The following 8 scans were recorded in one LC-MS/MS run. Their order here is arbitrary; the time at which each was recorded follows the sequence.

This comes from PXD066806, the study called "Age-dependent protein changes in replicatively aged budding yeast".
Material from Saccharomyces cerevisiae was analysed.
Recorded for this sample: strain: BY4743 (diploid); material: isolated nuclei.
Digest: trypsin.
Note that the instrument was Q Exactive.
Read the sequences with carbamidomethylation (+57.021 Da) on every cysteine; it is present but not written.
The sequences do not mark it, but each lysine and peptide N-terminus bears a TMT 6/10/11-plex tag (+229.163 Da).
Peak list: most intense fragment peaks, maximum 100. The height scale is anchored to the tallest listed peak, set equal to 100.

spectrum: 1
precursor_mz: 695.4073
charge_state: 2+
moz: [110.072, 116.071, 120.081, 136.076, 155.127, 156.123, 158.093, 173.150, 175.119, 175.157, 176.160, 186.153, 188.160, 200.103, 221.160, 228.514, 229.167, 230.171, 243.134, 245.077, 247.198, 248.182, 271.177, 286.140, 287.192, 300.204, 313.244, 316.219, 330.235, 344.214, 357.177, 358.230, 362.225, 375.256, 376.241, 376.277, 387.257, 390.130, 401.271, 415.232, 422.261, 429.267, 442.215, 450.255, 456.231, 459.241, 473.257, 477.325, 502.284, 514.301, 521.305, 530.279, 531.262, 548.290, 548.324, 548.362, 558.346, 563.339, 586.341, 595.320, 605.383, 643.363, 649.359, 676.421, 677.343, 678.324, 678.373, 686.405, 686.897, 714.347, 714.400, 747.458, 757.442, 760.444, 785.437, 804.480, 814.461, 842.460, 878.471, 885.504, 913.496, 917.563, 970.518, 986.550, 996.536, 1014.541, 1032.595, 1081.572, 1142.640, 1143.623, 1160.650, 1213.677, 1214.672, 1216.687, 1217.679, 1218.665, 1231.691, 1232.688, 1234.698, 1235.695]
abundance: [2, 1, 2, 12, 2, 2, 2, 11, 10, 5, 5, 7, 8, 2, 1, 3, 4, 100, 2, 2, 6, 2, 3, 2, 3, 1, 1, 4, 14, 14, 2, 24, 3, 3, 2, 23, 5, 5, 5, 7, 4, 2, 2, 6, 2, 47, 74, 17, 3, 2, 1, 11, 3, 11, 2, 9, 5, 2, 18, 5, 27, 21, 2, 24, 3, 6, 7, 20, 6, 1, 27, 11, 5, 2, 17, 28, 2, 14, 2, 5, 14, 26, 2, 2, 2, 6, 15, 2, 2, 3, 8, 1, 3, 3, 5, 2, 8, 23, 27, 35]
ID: QDLGAAGATK
How sure: confident, 99%
Lower-ranked matches: none in contention
Peak assignments: 200.103 internal GAA, 230.171 tag ion, 286.140 internal DLG, 330.235 a_1, 357.177 internal DLGA, 358.230 b_1, 376.277 y_1, 456.231 b_2-17, 473.257 b_2, 477.325 y_2, 548.362 y_3, 558.346 a_3, 586.341 b_3, 605.383 y_4, 643.363 b_4, 676.421 y_5, 686.405 parent-18^2, 686.897 parent-17^2, 714.400 b_5, 747.458 y_6, 757.442 a_6, 785.437 b_6, 804.480 y_7, 814.461 a_7, 842.460 b_7, 885.504 a_8, 913.496 b_8, 917.563 y_8, 986.550 a_9, 996.536 b_9-18, 1014.541 b_9, 1032.595 y_9
tR = 56.8 min

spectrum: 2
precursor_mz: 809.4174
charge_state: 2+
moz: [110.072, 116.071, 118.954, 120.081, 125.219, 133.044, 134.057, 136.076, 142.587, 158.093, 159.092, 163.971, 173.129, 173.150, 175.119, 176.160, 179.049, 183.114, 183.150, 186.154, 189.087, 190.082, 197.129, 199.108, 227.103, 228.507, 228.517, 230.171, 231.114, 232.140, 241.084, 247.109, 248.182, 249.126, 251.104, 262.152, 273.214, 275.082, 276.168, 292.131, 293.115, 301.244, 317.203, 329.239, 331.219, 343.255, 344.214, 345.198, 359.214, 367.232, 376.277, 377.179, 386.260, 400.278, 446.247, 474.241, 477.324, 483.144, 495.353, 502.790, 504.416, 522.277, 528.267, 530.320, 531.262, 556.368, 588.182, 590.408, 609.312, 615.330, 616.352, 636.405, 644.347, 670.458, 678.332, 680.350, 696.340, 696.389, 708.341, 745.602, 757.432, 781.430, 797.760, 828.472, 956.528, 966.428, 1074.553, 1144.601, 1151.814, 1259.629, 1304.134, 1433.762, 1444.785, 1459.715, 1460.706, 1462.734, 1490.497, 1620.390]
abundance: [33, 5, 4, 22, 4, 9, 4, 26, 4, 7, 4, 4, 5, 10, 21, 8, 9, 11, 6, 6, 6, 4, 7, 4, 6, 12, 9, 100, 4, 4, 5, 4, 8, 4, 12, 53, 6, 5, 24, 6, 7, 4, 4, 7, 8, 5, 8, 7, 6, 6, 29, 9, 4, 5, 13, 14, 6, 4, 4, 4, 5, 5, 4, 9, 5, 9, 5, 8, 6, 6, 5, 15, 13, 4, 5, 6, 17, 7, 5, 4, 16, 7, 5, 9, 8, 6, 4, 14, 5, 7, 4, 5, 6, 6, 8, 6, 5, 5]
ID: EDGIIAQAVDDSR
How sure: confident, 99%
Lower-ranked matches: none in contention
Peak assignments: 158.093 y_1-17, 175.119 y_1, 230.171 tag ion, 262.152 y_2, 331.219 a_1, 359.214 b_1, 377.179 y_3, 446.247 a_2, 474.241 b_2, 531.262 b_3, 616.352 a_4, 644.347 b_4, 757.432 b_5, 828.472 b_6, 956.528 b_7, 1144.601 y_11, 1259.629 y_12
tR = 111.1 min

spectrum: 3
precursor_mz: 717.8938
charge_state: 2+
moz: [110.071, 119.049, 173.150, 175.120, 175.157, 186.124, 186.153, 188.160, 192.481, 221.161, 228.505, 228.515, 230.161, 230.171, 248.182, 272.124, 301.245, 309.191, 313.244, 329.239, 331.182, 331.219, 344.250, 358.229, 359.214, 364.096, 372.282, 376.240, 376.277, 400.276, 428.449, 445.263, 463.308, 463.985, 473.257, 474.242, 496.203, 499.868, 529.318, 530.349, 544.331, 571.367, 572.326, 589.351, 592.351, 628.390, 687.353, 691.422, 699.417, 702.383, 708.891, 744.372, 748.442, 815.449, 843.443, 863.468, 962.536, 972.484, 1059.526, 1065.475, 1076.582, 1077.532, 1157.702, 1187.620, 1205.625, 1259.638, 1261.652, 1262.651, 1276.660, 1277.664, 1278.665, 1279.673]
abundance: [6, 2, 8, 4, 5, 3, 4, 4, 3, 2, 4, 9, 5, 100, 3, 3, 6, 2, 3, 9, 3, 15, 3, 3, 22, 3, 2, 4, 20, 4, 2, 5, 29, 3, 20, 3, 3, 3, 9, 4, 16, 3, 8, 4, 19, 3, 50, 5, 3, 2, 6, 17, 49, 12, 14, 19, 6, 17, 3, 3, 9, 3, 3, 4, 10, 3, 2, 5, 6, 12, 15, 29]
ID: ENVDGVESK
How sure: confident, 99%
Lower-ranked matches: none in contention
Peak assignments: 230.171 tag ion, 272.124 internal VDG, 331.219 a_1, 359.214 b_1, 376.277 y_1, 445.263 a_2, 463.308 y_2, 473.257 b_2, 544.331 a_3, 572.326 b_3, 592.351 y_3, 687.353 b_4, 691.422 y_4, 708.891 parent-18^2, 744.372 b_5, 748.442 y_5, 815.449 a_6, 843.443 b_6, 863.468 y_6, 962.536 y_7, 972.484 b_7, 1059.526 b_8, 1076.582 y_8
tR = 56.9 min

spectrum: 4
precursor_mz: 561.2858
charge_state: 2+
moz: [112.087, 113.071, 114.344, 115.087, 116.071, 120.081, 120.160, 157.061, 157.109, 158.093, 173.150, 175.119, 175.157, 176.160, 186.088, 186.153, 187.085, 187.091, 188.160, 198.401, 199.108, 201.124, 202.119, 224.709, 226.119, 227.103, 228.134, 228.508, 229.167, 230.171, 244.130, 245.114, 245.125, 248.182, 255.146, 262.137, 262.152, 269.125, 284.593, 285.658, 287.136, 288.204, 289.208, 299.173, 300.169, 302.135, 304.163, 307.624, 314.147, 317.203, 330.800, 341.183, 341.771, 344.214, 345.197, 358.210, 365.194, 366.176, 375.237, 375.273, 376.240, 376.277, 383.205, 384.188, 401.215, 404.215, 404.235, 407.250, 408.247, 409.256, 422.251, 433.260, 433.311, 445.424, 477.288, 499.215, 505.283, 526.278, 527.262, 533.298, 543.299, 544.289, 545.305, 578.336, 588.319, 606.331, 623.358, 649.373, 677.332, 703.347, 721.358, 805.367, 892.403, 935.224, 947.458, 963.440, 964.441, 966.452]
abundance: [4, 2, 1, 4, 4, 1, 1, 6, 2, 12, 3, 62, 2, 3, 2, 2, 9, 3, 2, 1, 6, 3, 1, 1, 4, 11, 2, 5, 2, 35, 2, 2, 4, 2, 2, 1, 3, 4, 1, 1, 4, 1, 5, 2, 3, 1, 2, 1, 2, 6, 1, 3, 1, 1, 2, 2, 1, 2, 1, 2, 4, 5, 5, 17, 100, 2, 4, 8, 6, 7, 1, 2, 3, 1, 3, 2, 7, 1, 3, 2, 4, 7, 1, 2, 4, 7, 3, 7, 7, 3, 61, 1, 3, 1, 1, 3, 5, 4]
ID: SSTTDPER
How sure: confident, 99%
Lower-ranked matches: none in contention
Peak assignments: 112.087 imm(R-17), 157.109 y_1-18, 158.093 y_1-17, 175.119 y_1, 199.108 internal PE-28, 227.103 internal PE, 230.171 tag ion, 287.136 y_2-17, 289.208 a_1, 304.163 y_2, 317.203 b_1, 376.240 a_2, 383.205 y_3-18, 384.188 y_3-17, 401.215 y_3, 404.235 b_2, 477.288 a_3, 499.215 y_4-17, 505.283 b_3, 578.336 a_4, 588.319 b_4-18, 606.331 b_4, 703.347 b_5-18, 721.358 b_5, 805.367 y_7, 947.458 b_7
tR = 24.2 min

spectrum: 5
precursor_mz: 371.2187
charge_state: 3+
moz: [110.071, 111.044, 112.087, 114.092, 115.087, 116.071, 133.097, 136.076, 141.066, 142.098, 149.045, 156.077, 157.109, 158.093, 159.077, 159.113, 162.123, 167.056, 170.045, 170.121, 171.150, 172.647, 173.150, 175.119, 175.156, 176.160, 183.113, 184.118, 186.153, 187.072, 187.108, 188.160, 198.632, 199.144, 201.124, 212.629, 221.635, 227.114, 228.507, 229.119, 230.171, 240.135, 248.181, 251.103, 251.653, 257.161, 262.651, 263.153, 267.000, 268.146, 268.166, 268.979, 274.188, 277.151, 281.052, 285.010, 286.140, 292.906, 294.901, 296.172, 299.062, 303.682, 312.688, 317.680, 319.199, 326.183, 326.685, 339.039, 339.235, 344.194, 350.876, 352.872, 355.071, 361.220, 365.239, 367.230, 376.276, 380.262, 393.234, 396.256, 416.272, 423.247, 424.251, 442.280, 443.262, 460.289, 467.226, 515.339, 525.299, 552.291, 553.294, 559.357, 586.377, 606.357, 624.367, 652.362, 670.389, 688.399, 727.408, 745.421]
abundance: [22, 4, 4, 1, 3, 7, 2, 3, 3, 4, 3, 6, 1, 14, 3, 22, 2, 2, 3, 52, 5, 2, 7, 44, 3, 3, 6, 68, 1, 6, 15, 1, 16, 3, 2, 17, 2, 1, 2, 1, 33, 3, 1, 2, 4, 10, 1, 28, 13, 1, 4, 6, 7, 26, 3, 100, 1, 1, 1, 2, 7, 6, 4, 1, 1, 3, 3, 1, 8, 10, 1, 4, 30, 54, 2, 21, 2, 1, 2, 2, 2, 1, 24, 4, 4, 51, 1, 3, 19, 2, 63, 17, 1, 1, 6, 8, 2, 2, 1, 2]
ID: HGEVVSVR
How sure: confident, 99%
Lower-ranked matches: none in contention
Peak assignments: 110.071 imm(H), 112.087 imm(R-17), 157.109 y_1-18, 158.093 y_1-17, 159.077 internal GE-28, 159.113 internal VS-28, 171.150 internal VV-28, 175.119 y_1, 184.118 b_1^2, 187.072 internal GE, 187.108 internal VS, 199.144 internal VV, 201.124 internal EV-28, 212.629 b_2^2, 229.119 internal EV, 230.171 tag ion, 257.161 y_2-17, 268.146 b_3-18^2, 274.188 y_2, 277.151 b_3^2, 286.140 internal GEV, 317.680 b_4-18^2, 326.685 b_4^2, 339.235 a_1, 344.194 y_3-17, 361.220 y_3, 367.230 b_1, 396.256 a_2, 424.251 b_2, 442.280 y_4-18, 443.262 y_4-17, 460.289 y_4, 525.299 a_3, 553.294 b_3, 559.357 y_5, 624.367 a_4, 652.362 b_4, 670.389 y_6-18, 688.399 y_6, 727.408 y_7-18, 745.421 y_7
tR = 32.6 min

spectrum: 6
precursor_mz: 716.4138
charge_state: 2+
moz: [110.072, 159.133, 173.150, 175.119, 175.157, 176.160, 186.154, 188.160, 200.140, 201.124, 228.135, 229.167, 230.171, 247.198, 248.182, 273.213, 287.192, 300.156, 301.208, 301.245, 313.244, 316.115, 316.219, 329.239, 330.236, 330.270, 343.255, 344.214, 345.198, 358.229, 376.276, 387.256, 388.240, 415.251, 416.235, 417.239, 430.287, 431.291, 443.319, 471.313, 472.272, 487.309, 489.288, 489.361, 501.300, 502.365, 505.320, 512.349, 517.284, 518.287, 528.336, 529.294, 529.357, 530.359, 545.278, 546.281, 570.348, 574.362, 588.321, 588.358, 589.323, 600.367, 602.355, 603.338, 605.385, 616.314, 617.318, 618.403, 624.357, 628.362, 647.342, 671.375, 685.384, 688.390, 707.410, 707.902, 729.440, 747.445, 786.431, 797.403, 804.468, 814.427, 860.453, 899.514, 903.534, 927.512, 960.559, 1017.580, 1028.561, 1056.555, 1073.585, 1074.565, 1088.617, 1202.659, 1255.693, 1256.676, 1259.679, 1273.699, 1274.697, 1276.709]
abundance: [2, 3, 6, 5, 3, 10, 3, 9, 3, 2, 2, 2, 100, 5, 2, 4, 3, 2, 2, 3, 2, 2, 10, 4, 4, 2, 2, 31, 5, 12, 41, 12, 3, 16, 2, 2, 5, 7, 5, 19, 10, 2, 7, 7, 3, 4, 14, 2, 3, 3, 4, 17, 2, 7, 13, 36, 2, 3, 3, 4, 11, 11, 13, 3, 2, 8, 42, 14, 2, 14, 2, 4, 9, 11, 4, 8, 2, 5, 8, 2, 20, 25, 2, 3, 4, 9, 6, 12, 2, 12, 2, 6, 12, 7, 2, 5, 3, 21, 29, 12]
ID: NAGGVGELEK
How sure: confident, 99%
Lower-ranked matches: none in contention
Peak assignments: 230.171 tag ion, 300.156 internal GEL, 316.219 a_1, 344.214 b_1, 376.276 y_1, 387.256 a_2, 415.251 b_2, 472.272 b_3, 487.309 y_2-18, 501.300 a_4, 505.320 y_2, 529.294 b_4, 600.367 a_5, 618.403 y_3, 628.362 b_5, 685.384 b_6, 707.410 parent-18^2, 707.902 parent-17^2, 729.440 y_4-18, 747.445 y_4, 786.431 a_7, 797.403 b_7-17, 804.468 y_5, 814.427 b_7, 899.514 a_8, 903.534 y_6, 927.512 b_8, 960.559 y_7, 1017.580 y_8, 1028.561 a_9, 1056.555 b_9, 1088.617 y_9
tR = 65.7 min

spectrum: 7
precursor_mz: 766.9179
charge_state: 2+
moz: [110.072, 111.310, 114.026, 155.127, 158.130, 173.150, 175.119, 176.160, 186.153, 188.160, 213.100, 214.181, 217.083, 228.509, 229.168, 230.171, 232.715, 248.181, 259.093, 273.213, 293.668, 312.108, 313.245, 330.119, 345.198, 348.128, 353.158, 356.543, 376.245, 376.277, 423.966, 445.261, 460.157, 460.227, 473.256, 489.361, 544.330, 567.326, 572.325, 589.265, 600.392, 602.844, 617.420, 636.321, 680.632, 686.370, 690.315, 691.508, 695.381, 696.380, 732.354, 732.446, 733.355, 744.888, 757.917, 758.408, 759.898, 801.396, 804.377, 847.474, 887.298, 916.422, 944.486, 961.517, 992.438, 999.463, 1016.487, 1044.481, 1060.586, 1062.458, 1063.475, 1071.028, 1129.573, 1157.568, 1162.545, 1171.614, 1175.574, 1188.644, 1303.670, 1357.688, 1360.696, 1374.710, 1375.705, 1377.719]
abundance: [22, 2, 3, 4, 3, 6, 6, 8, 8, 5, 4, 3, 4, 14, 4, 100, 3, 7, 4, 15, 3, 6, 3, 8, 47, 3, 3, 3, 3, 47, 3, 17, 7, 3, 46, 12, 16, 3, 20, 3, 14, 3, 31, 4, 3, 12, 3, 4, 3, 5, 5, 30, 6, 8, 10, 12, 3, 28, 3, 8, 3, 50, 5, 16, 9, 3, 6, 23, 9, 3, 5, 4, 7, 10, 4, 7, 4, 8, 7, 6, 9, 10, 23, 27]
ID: DQVNDDQLK
How sure: confident, 99%
Lower-ranked matches: none in contention
Peak assignments: 230.171 tag ion, 345.198 b_1, 376.277 y_1, 445.261 a_2, 473.256 b_2, 489.361 y_2, 544.330 a_3, 572.325 b_3, 600.392 y_3-17, 617.420 y_3, 686.370 b_4, 732.446 y_4, 757.917 parent-18^2, 758.408 parent-17^2, 801.396 b_5, 847.474 y_5, 916.422 b_6, 944.486 y_6-17, 961.517 y_6, 1016.487 a_7, 1044.481 b_7, 1060.586 y_7, 1129.573 a_8, 1157.568 b_8, 1171.614 y_8-17, 1188.644 y_8
tR = 60.9 min

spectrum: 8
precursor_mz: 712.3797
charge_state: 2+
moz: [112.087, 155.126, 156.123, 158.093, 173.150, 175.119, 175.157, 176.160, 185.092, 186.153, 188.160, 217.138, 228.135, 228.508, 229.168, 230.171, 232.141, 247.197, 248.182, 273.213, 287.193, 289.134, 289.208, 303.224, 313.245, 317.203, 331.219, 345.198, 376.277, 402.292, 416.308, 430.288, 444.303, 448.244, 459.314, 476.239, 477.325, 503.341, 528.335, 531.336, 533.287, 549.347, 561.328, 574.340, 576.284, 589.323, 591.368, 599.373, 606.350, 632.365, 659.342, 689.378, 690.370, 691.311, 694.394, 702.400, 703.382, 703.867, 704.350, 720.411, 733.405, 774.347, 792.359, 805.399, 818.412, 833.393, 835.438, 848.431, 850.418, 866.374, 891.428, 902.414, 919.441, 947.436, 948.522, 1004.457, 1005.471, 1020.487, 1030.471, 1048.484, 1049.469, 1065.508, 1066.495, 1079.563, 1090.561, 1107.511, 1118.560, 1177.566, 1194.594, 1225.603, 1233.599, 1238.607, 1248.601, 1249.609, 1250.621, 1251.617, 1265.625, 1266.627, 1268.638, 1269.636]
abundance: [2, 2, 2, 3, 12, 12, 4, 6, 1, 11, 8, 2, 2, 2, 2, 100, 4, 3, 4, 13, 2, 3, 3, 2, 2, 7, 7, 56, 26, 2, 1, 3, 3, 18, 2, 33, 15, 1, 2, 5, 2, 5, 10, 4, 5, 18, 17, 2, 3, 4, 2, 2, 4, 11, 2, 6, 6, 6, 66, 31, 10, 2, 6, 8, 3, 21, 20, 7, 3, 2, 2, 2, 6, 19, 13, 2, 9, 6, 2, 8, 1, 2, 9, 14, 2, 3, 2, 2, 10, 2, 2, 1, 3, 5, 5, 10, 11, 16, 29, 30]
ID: DMLDENTK
How sure: confident, 99%
Lower-ranked matches: none in contention
Peak assignments: 230.171 tag ion, 317.203 a_1, 345.198 b_1, 376.277 y_1, 448.244 a_2, 459.314 y_2-18, 476.239 b_2, 477.325 y_2, 561.328 a_3, 574.340 y_3-17, 589.323 b_3, 591.368 y_3, 702.400 y_4-18, 703.382 parent-18^2, 703.867 parent-17^2, 704.350 b_4, 720.411 y_4, 805.399 a_5, 818.412 y_5-17, 833.393 b_5, 835.438 y_5, 919.441 a_6, 947.436 b_6, 948.522 y_6, 1020.487 a_7, 1030.471 b_7-18, 1048.484 b_7, 1079.563 y_7
tR = 68.7 min